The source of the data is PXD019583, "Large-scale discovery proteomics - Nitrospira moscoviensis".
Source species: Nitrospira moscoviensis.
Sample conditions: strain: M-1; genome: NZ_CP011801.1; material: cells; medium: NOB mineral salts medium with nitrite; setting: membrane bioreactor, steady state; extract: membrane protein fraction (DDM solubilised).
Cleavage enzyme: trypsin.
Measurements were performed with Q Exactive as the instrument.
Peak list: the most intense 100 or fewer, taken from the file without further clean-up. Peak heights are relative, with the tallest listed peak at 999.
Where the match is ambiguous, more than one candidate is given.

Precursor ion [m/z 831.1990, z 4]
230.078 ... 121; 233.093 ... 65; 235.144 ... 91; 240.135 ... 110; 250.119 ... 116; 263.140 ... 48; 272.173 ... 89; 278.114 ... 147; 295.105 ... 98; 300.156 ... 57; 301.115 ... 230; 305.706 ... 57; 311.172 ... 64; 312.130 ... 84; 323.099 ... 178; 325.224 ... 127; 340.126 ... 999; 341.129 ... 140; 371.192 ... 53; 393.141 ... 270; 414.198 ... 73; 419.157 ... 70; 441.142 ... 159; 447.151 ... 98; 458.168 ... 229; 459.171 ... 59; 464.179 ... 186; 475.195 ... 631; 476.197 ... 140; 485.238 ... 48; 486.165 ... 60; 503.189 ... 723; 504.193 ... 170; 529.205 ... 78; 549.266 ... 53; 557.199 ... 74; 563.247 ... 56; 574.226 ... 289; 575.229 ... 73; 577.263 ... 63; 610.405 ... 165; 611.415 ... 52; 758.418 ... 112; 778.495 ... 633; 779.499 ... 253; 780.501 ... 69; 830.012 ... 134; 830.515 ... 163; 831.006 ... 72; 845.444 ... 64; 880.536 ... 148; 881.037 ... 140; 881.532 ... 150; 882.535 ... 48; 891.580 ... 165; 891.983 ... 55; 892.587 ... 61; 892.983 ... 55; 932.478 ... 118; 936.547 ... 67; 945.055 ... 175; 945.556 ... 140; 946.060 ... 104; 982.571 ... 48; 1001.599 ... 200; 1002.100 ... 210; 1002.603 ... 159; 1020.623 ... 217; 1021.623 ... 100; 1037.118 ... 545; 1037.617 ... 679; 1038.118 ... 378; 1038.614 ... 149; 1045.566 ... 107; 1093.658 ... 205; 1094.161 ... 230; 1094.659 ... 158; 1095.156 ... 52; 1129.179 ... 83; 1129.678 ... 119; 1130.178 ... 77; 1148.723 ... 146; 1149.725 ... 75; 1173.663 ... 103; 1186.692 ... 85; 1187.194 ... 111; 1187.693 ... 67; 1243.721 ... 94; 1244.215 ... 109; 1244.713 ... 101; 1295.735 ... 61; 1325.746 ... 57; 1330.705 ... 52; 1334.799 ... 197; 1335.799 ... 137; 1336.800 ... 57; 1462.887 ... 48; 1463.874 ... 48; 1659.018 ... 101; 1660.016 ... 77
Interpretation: (-17.03)-QNNYAVYNDAIAIETPVKWKELPAPIKPR (0.99)
Monoisotopic mass: 3320.7557 Da | Mass error: +3.4 ppm | Observed mass: 3320.767 Da
Ions assigned:
230.08 int(ND)
235.14 int(VY-28)
250.12 int(NY-28)
263.14 int(VY)
272.17 y2
278.11 int(NY)
300.16 int(DAI)
301.12 int(NDA)
305.71 y5^2
312.13 a3
323.10 b3-17
325.22 int(PVK)
340.13 b3
341.13 b3 M+1
371.19 int(DAIA)
393.14 int(YND)
414.20 int(NDAI)
464.18 int(YNDA)
475.20 a4
476.20 a4 M+1
486.17 b4-17
503.19 b4
504.19 b4 M+1
557.20 b5-17
574.23 b5
575.23 b5 M+1
610.41 y5
778.50 y7
779.50 y7 M+1
780.50 y7 M+2
880.54 y15^2
881.04 y15^2 M+1
881.53 y15^2 M+2
891.58 y8
892.59 y8 M+1
936.55 y16-17^2
945.06 y16^2
945.56 y16^2 M+1
946.06 y16^2 M+2
1001.60 y17^2
1002.10 y17^2 M+1
1002.60 y17^2 M+2
1020.62 y9
1021.62 y9 M+1
1037.12 y18^2
1037.62 y18^2 M+1
1038.12 y18^2 M+2
1038.61 y18^2 M+3
1093.66 y19^2
1094.16 y19^2 M+1
1094.66 y19^2 M+2
1095.16 y19^2 M+3
1129.18 y20^2
1129.68 y20^2 M+1
1130.18 y20^2 M+2
1148.72 y10
1149.73 y10 M+1
1186.69 y21^2
1187.19 y21^2 M+1
1187.69 y21^2 M+2
1243.72 y22^2
1244.22 y22^2 M+1
1244.71 y22^2 M+2
1334.80 y11
1335.80 y11 M+1
1336.80 y11 M+2
1462.89 y12
1659.02 y14
1660.02 y14 M+1